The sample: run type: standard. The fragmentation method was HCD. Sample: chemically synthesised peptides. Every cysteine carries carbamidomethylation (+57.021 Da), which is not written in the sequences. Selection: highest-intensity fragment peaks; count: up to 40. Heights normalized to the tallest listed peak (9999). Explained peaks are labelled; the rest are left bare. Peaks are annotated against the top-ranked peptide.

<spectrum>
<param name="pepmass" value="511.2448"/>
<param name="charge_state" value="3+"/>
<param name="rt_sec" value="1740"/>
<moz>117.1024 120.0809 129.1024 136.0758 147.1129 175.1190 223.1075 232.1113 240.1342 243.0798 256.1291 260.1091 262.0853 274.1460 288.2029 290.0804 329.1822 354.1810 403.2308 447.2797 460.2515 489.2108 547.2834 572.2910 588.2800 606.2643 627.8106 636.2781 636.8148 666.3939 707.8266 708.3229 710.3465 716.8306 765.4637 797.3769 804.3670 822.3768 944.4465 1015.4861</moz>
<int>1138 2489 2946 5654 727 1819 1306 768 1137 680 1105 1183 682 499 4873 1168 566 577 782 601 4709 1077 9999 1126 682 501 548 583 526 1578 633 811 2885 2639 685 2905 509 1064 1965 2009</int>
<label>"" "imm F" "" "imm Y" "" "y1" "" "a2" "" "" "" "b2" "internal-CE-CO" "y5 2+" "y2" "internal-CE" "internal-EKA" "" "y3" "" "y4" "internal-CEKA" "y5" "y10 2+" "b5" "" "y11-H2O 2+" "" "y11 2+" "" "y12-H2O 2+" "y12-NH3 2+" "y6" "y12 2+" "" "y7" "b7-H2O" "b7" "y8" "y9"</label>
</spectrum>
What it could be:
1. VCEKAFSYSGDLR 99%
Modifications: only the fixed ones; Chemical formula: C66H102N18O22S; Mass error: -0.7 ppm; Share of listed intensity explained: 80%; Cleavages seen: 12 of 12; Neutral mass: 1530.713 Da